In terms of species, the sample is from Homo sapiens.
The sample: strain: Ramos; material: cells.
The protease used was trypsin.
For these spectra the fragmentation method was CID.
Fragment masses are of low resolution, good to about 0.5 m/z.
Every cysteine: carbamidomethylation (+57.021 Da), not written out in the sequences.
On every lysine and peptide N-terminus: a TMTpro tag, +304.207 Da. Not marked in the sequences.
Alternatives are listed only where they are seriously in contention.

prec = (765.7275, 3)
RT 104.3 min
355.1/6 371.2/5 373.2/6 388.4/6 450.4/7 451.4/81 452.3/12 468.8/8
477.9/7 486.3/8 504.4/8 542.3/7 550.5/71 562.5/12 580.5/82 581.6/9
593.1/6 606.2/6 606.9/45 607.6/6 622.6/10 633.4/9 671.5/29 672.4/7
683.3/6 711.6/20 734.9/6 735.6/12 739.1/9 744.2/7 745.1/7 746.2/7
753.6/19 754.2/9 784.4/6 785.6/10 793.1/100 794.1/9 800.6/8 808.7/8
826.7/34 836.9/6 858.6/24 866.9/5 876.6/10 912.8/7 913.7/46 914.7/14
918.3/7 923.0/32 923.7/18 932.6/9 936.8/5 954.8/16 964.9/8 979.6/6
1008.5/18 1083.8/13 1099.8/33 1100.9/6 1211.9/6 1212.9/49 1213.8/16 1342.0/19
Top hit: GLM(ox)YQWIEQDMEK, probability 0.99
PTMs: oxidation on M3; Chemical formula: C90[13C]14H161N19[15N]4O30S2; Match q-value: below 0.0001; Residues whose order the peaks leave open: G1-M3
Peak annotations:
355.1/6(n/a) 371.2/5(n/a) 373.2/6(n/a) 388.4/6(n/a) 450.4/7(n/a) 451.4/81(y(1)) 452.3/12(y(1) M+1) 468.8/8(n/a)
477.9/7(y(5)(2+)) 486.3/8(n/a) 504.4/8(n/a) 542.3/7(n/a) 550.5/71(b(6)(2+)) 562.5/12(n/a) 580.5/82(y(2)) 581.6/9(y(2) M+1)
593.1/6(n/a) 606.2/6(n/a) 606.9/45(b(7)(2+)) 607.6/6(n/a) 622.6/10(b(3)) 633.4/9(n/a) 671.5/29(b(8)(2+)) 672.4/7(n/a)
683.3/6(n/a) 711.6/20(y(3)) 734.9/6(n/a) 735.6/12(b(9)(2+)) 739.1/9(n/a) 744.2/7(n/a) 745.1/7(n/a) 746.2/7(n/a)
753.6/19(n/a) 754.2/9(n/a) 784.4/6(n/a) 785.6/10(b(4)) 793.1/100(b(10)(2+)) 794.1/9(n/a) 800.6/8(n/a) 808.7/8(y(4)-H2O)
826.7/34(y(4)) 836.9/6(n/a) 858.6/24(b(11)(2+)) 866.9/5(n/a) 876.6/10(n/a) 912.8/7(n/a) 913.7/46(b(5)) 914.7/14(b(5) M+1)
918.3/7(n/a) 923.0/32(b(12)(2+)) 923.7/18(n/a) 932.6/9(n/a) 936.8/5(y(5)-H2O) 954.8/16(y(5)) 964.9/8(n/a) 979.6/6(n/a)
1008.5/18(n/a) 1083.8/13(y(6)) 1099.8/33(b(6)) 1100.9/6(b(6) M+1) 1211.9/6(n/a) 1212.9/49(b(7)) 1213.8/16(b(7) M+1) 1342.0/19(b(8))